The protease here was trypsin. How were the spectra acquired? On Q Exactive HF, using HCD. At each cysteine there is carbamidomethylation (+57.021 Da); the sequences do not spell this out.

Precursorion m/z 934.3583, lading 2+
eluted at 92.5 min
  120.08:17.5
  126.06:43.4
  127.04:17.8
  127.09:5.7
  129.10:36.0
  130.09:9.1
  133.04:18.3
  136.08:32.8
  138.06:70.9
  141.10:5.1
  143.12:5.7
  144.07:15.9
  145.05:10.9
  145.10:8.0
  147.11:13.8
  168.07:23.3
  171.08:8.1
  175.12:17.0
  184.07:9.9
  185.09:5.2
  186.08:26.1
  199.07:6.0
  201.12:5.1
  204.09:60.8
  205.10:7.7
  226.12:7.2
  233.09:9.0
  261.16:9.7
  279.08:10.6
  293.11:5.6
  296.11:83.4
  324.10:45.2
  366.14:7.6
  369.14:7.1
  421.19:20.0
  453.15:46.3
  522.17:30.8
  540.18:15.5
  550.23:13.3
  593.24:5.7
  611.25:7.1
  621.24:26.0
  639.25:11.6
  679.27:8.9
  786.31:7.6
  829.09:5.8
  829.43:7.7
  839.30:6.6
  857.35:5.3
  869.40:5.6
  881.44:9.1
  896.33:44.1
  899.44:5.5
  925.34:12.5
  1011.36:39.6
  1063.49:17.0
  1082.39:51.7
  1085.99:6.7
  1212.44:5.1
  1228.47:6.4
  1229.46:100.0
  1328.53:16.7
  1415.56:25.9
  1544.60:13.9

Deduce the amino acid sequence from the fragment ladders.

In neutral form, the 2+ precursor at m/z 934.3583 has a mass of 1866.702 Da.

For the y series, read from the C-terminus and start from water plus a proton (19.018):
y1 147.11: +128.09 = K
y2 261.16: +114.05 = N
y3 421.19: +160.03 = C(+57.02)
y4 550.23: +129.04 = E
y5 679.27: +129.04 = E
y6 839.30: +160.03 = C(+57.02)
y7 896.33: +57.03 = G
y8 1011.36: +115.03 = tentatively D
y9 1082.39: +71.03 = A
y10 1229.46: +147.07 = F
y11 1328.53: +99.07 = V
y12 1415.56: +87.03 = S
y13 1544.60: +129.04 = E
The gap from the last y ion to the whole peptide (MH+) is 323.11, which corresponds to tentatively C(+57.02) + Y, order unknown

The b ladder begins at 1.007 (a proton) and is read from the N-terminus:
b2 324.10: +323.09 = tentatively C(+57.02) + Y, order unknown
b3 453.15: +129.05 = E
b4 540.18: +87.03 = S
b5 639.25: +99.07 = V
b6 786.31: +147.06 = F
b7 857.35: +71.04 = A

That gives <323.09>ESVFA<115.03>GCEECNK; these steps do not settle the rest.

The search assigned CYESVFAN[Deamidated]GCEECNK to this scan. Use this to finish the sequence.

323.09 = C[Carbamidomethyl]Y (calculated 323.094)
115.03 = N[Deamidated] (calculated 115.027)
Whole peptide: calculated 1866.686 Da, measured 1866.702.

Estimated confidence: 0.99
Peaks accounted for: 1229.46 [y10] | 296.11 [a2] | 1082.39 [y9] | 453.15 [b3] | 324.10 [b2] | 896.33 [y7] | 1011.36 [y8] | 129.10 [y1-H2O] | 136.08 [immonium Y] | 522.17 [b4-H2O] | 621.24 [b5-H2O] | 1415.56 [y12] | 421.19 [y3] | 133.04 [a1] | 120.08 [immonium F] | 1328.53 [y11] | 540.18 [b4] | 1544.60 [y13] | 147.11 [y1] | 550.23 [y4] | 925.34 [precursor-H2O²⁺] | 639.25 [b5] | 261.16 [y2] | 130.09 [y1-NH3] | 679.27 [y5] | 786.31 [b6] | 611.25 [a5] | 839.30 [y6] | 293.11 [internal-YE] | 857.35 [b7] | 1212.44 [y10-NH3]